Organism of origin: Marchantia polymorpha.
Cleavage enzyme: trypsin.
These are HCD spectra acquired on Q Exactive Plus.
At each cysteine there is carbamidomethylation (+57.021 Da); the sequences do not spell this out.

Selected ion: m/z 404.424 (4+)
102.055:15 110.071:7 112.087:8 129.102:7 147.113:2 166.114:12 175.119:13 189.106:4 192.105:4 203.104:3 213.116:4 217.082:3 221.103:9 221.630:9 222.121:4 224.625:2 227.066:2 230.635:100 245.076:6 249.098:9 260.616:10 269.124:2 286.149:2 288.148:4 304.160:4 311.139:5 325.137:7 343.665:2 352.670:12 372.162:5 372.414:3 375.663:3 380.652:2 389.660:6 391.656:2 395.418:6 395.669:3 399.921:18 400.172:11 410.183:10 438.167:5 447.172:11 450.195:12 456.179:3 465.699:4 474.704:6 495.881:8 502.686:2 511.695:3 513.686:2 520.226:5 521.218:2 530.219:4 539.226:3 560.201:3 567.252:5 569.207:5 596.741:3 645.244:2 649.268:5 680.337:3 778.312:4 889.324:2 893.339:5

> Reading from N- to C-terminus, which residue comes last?
R = arginine.

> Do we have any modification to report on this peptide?
No, there is none to report.

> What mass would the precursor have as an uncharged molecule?
1613.667 Da [(m/z − 1.00728) × 4].

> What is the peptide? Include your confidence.
EHRDEEDEDERR (prob. 0.99)

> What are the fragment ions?
* 175.119 = y1
* 166.114 = y2(2+)
* 230.635 = y3(2+)
* 288.148 = y4(2+)
* 352.670 = y5(2+)
* 410.183 = y6(2+)
* 474.704 = y7(2+)
* 539.226 = y8(2+)
* 596.741 = y9(2+)
* 450.195 = y10(3+)
* 495.881 = y11(3+)
* 372.162 = y11(4+)
* 456.179 = b7(2+)
* 221.630 = y3-18(2+)
* 222.121 = y3-17(2+)
* 343.665 = y5-18(2+)
* 465.699 = y7-18(2+)
* 530.219 = y8-18(2+)
* 249.098 = b2-18
* 203.104 = b3-18(2+)
* 520.226 = b4-18
* 260.616 = b4-18(2+)
* 649.268 = b5-18
* 325.137 = b5-18(2+)
* 778.312 = b6-18
* 389.660 = b6-18(2+)
* 893.339 = b7-18
* 447.172 = b7-18(2+)
* 511.695 = b8-18(2+)
* 569.207 = b9-18(2+)
* 102.055 = a1
* 399.921 = parent-18(4+)
* 400.172 = parent-17(4+)
* 217.082 = int DE-28
* 227.066 = int DE-18
* 245.076 = int DE
* 286.149 = int ER
* 110.071 = imm(H)
* 112.087 = imm(R-17)
* 372.414 = y11(4+) iso1